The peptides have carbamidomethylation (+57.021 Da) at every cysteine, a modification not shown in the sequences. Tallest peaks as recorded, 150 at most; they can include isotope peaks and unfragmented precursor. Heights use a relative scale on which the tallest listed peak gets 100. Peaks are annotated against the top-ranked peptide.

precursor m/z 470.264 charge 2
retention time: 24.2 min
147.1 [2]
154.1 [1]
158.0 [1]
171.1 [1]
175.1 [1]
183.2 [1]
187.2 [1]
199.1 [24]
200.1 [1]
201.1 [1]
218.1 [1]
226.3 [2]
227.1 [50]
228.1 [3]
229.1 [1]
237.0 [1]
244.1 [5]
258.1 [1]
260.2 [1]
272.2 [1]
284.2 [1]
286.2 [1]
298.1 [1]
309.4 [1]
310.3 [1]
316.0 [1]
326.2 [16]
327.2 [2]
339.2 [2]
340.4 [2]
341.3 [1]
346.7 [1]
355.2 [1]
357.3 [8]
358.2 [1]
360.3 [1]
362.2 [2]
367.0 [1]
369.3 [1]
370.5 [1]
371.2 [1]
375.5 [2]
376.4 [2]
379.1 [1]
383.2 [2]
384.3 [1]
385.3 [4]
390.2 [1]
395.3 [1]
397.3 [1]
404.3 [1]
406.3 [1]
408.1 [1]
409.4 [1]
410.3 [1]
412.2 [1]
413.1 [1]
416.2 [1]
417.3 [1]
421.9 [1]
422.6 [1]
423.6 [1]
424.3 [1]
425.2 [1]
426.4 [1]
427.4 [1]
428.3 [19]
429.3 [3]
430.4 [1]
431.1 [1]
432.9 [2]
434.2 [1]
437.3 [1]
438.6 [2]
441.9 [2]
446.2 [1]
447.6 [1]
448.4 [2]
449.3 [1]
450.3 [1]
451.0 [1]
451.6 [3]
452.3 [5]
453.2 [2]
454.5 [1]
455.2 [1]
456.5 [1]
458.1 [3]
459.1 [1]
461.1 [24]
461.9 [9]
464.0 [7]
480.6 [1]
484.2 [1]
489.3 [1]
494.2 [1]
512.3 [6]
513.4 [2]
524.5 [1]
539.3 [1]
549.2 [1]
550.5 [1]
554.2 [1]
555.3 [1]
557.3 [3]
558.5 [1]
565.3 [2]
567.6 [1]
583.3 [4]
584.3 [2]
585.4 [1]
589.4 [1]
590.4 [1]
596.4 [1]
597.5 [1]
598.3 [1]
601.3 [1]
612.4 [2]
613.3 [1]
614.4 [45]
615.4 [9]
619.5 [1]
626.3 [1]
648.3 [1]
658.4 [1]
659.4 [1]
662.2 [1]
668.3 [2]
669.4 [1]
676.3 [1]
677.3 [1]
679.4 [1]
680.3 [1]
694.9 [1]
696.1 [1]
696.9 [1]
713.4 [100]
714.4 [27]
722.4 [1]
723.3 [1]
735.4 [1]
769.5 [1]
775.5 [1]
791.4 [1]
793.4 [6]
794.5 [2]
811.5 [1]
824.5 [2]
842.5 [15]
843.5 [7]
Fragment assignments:
199.1  a2
227.1  b2
326.2  b3
357.3  y3
358.2  y3 iso1
383.2  b4
384.3  b4 iso1
428.3  y4
429.3  y4 iso1
461.1  parent-H2O 2+
512.3  b5
513.4  b5 iso1
557.3  y5
558.5  y5 iso1
583.3  b6
584.3  b6 iso1
614.4  y6
615.4  y6 iso1
713.4  y7
714.4  y7 iso1
793.4  b8
794.5  b8 iso1
824.5  y8-H2O
842.5  y8
843.5  y8 iso1
Candidate peptides:
* PEVGEAPLK: 99%
Molecular formula: C42H70N10O14 | Calculated mass: 938.5073 Da | Explained intensity: 69% | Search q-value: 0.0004 | Neutral mass: 938.513 Da | Termini: one end was not made by the enzyme

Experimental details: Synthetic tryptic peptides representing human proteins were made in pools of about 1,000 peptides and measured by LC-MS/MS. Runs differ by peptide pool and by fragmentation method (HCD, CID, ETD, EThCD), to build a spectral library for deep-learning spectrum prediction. The sample: run type: standard; material: synthetic tryptic peptide pool. MS/MS on Orbitrap Fusion ETD, fragmentation by CID. MS2 resolution: low (0.5 m/z tolerance). Source: synthetic peptides.